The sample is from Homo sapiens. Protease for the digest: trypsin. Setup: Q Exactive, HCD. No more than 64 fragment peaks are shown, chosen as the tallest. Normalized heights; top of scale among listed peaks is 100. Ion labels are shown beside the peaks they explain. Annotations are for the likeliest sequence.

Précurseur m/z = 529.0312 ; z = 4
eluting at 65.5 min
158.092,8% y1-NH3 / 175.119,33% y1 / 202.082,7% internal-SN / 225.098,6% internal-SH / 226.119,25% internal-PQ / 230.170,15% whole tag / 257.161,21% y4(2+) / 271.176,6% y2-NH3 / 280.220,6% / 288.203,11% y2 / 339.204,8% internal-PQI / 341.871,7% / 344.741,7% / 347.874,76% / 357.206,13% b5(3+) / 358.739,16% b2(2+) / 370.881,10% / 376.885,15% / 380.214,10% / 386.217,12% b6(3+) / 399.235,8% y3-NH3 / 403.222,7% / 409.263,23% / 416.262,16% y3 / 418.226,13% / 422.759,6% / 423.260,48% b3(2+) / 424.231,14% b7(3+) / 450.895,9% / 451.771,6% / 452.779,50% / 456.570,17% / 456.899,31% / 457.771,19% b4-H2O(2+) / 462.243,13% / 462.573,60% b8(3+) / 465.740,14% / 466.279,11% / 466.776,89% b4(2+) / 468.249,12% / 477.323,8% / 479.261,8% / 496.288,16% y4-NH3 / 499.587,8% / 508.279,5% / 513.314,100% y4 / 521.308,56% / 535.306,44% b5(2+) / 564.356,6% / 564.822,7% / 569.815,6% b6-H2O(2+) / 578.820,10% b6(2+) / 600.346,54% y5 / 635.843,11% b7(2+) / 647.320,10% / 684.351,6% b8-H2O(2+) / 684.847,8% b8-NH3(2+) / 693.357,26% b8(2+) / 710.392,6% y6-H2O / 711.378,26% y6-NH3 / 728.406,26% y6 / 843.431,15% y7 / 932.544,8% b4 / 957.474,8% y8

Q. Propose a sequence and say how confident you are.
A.
1) [TMT6plex]-K[TMT6plex]EESHSNDQSPQIR (prob. 0.99)

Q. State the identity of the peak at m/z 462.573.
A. For m/z 462.573, the assignment is b8(3+): the first 8 residues (KEESHSND), charge 3+.

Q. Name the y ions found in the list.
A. y1, y2, y3, y4, y5, y6, y7 and y8.